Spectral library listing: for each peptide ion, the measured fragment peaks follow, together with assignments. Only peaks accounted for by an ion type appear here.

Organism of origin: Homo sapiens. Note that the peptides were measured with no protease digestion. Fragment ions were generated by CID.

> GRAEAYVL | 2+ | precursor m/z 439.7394
132.102 : 86 "y1+"; 136.076 : 12 "imm. Y"; 213.159 : 14 "y2-H2O+"; 231.170 : 114 "y2+"; 235.108 : 11 "int(AY)"; 235.144 : 10 "int(YV-CO)"
263.139 : 14 "int(YV)"; 334.176 : 10 "int(AYV)"; 365.188 : 31 "b7-H2O++"; 374.193 : 848 "b7++"; 394.234 : 21 "y3+"; 414.209 : 29 "b4+"
485.247 : 43 "b5+"; 648.310 : 297 "b6+"; 747.379 : 999 "b7+"
Posterior probability: 0.98

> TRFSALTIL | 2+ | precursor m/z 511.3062
187.144 : 40 "int(LT-CO)"; 215.138 : 49 "int(LT)"; 227.175 : 13 "y2-H2O+"; 245.186 : 70 "y2+"; 346.233 : 77 "y3+"; 380.211 : 48 "b7-H2O++"
389.215 : 27 "b7++"; 436.752 : 999 "b8-H2O++"; 445.758 : 647 "b8++"; 459.317 : 21 "y4+"; 492.256 : 12 "b4+"; 563.296 : 24 "b5+"
676.377 : 183 "b6+"; 759.415 : 150 "b7-H2O+"; 764.456 : 23 "y7+"; 777.425 : 274 "b7+"; 890.513 : 149 "b8+"
Posterior probability: 0.99

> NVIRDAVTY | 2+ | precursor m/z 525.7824
182.081 : 166 "y1+"; 186.124 : 126 "a2+"; 201.124 : 14 "int(VT)"; 214.118 : 79 "b2+"; 265.118 : 32 "y2-H2O+"; 283.128 : 570 "y2+"
327.202 : 38 "b3+"; 364.187 : 11 "y3-H2O+"; 382.197 : 61 "y3+"; 384.723 : 14 "b7++"; 387.187 : 11 "int(DAVT)"; 426.240 : 52 "b8-H2O++"
426.732 : 55 "b8-NH3++"; 435.245 : 250 "b8++"; 483.304 : 37 "b4+"; 568.262 : 20 "y5+"; 598.331 : 22 "b5+"; 669.368 : 133 "b6+"
706.349 : 14 "y6-H2O+"; 724.362 : 97 "y6+"; 751.407 : 11 "b7-NH3+"; 768.436 : 999 "b7+"; 819.436 : 64 "y7-H2O+"; 837.446 : 492 "y7+"
851.471 : 26 "b8-H2O+"; 869.483 : 493 "b8+"
Posterior probability: 0.99